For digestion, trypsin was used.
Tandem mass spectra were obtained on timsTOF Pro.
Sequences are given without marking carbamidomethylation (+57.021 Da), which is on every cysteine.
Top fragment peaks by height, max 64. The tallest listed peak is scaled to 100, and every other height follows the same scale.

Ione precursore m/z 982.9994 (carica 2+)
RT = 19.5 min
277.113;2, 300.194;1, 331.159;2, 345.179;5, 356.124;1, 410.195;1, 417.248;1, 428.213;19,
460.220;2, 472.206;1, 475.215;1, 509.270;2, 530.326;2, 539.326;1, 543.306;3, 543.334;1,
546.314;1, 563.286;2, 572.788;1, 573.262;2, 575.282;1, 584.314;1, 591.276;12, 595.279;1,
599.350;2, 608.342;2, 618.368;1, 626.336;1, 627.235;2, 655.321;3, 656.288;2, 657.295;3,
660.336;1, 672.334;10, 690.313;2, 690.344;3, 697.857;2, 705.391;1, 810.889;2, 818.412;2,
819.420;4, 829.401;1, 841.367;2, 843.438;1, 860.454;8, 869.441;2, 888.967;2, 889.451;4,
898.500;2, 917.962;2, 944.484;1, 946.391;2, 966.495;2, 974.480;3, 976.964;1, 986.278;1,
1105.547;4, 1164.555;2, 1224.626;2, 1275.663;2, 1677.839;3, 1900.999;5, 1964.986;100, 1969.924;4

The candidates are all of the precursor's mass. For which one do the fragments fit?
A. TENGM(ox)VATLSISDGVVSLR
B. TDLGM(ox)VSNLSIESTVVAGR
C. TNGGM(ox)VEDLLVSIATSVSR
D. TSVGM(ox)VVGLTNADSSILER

Answer: D

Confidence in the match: 0.99
Ion assignments:
345.179  b4
417.248  y3
428.213  b5-CH4SO
530.326  y4
563.286  a6
573.262  b6-H2O
591.276  b6
599.350  y5-H2O
672.334  b7-H2O
690.344  b7
819.420  y7
860.454  b9
888.967  y17 2+
974.480  parent-NH3 2+
1105.547  y10
1275.663  y12
1677.839  y16
1964.986  parent